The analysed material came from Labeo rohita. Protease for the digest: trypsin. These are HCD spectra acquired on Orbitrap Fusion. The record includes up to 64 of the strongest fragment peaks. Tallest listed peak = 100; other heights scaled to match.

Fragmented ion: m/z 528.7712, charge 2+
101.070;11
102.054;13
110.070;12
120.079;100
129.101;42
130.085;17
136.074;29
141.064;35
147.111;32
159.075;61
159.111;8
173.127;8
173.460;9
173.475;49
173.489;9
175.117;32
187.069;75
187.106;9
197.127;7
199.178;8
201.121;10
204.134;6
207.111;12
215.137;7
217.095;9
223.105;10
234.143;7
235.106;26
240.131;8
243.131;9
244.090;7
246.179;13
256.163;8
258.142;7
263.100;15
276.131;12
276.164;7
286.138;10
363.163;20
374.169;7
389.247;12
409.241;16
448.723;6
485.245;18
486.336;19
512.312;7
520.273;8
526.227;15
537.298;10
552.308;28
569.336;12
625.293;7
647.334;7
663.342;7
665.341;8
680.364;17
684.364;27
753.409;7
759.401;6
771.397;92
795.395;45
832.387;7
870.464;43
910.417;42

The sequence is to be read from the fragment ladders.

For precursor m/z 528.7712 and charge 2+: neutral mass 1055.528 Da.

Take water plus a proton (19.018) as the start and read the y series from the C-terminus:
y1 147.111: +128.093 = K
y2 246.179: +99.068 = V
y3 409.241: +163.062 = Y
y4 537.298: +128.057 = Q
y5 684.364: +147.066 = F
y6 771.397: +87.033 = S
y7 870.464: +99.067 = V
Last y ion to whole peptide (MH+): 186.07 = a gap consistent with W, or A + D, or E + G

From the N-terminus, the b series, with one proton (1.007) as its origin:
b? 187.069: +186.062 = a gap consistent with W, or A + D, or E + G
b? 286.138: +99.069 = V
b? 910.417: +624.279 = an unread stretch
Delta mass, final b ion to full peptide (MH+ minus water): 128.11 = K

Result: [186.062]VSFQYVK, incomplete where a mass is shown.

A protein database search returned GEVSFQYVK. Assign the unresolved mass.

GE weighs 186.064, for the gap of 186.062.
Total: 1055.529 Da calculated, 1055.528 Da from the precursor.

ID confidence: 99%
Peak assignments:
147.111: y1 +K
246.179: y2 +V
409.241: y3 +Y
537.298: y4 +Q
684.364: y5 +F
771.397: y6 +S
870.464: y7 +V
187.069: b2 +GE
286.138: b3 +V
910.417: b8
129.101: y1-18
130.085: y1-17
520.273: y4-17
159.075: a2
258.142: a3
159.111: int(VS-28)
187.106: int(VS)
207.111: int(SF-28)
217.095: int(SF-18)
235.106: int(SF)
276.131: int(FQ)
363.163: int(SFQ)
526.227: int(SFQY)
101.070: imm. Q
102.054: imm. E
120.079: imm. F
136.074: imm. Y
Looks chimeric with: FDDQYTLR, charge 2, m/z 529.25; its peaks: y1 175.117, b2 263.100, y3 389.247, y4 552.308, y5 680.364, y6 795.395